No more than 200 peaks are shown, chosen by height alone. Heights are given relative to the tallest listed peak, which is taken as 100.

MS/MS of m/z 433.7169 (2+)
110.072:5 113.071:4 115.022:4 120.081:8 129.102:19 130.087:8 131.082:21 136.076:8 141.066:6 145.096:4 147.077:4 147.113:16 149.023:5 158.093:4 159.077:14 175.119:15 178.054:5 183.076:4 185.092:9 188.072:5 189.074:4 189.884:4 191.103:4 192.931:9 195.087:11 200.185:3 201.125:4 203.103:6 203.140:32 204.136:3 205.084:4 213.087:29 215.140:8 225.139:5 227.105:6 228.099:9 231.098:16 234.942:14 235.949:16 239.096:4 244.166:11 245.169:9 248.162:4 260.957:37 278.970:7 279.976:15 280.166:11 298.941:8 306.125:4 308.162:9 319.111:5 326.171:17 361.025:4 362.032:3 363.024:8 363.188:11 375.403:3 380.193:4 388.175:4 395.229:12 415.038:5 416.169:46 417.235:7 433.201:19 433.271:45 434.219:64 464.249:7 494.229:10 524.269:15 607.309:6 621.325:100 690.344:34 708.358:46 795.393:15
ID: ASSPEFTK [99%]
Modified residues: none; Calculated mass: 865.4181 Da; Intensity explained: 34%; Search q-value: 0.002; Protein: Protein FAM98A (FAM98A, Q8NCA5); Position in protein: 37-44; Protein's organism: Homo sapiens; Precursor neutral mass: 865.419 Da; Cleavage: one end was not made by the enzyme; Stretches of unproven order: none
Ions assigned:
* 120.08 = immonium F
* 129.10 = y1-H2O
* 130.09 = y1-NH3
* 131.08 = a2
* 141.07 = b2-H2O
* 147.11 = y1
* 159.08 = b2
* 228.10 = b3-H2O
* 248.16 = y2
* 395.23 = y3
* 524.27 = y4
* 621.33 = y5
* 690.34 = y6-H2O
* 708.36 = y6
* 795.39 = y7

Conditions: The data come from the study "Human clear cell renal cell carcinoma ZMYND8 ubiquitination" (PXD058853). Derived from Homo sapiens. Sample conditions: strain: HEK293T; material: cell lysate immunoprecipitate; genotype: overexpression of tagged ZMYND8, ubiquitin and SPOP. Protease used: trypsin. These spectra were measured on LTQ Orbitrap Elite. These are deconvoluted peaks, so an ion of higher charge, the precursor included, can appear at its 1+ m/z.